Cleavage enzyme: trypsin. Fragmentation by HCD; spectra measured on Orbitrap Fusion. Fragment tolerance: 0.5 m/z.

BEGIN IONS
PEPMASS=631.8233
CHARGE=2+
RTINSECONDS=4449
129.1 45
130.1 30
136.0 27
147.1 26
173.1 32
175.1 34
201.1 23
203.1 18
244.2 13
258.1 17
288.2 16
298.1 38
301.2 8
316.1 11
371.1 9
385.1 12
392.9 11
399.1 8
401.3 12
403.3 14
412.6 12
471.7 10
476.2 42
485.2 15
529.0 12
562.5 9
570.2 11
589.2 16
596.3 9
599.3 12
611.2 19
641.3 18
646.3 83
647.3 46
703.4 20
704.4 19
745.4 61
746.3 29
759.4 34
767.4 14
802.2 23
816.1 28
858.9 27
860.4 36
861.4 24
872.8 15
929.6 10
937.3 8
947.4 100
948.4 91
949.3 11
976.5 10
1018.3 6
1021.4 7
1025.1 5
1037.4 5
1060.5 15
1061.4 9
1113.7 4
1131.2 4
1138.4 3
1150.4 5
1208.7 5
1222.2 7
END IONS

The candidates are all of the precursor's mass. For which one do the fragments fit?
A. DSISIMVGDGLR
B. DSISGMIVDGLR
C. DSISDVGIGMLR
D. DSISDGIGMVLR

Best fit: C
Matched fragment ions of the b and y series: 10 for A, 9 for B, 12 for C and 9 for D.

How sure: 99%
Fragment matches: 175.1 = y1 | 288.2 = y2 | 476.2 = y4 | 589.2 = y5 | 646.3 = y6 | 745.4 = y7 | 860.4 = y8 | 947.4 = y9 | 1060.5 = y10 | 203.1 = b2 | 316.1 = b3 | 403.3 = b4 | 298.1 = b3-H2O | 385.1 = b4-H2O | 599.3 = b6-H2O | 647.3 = y6 iso1 | 746.3 = y7 iso1 | 861.4 = y8 iso1 | 1061.4 = y10 iso1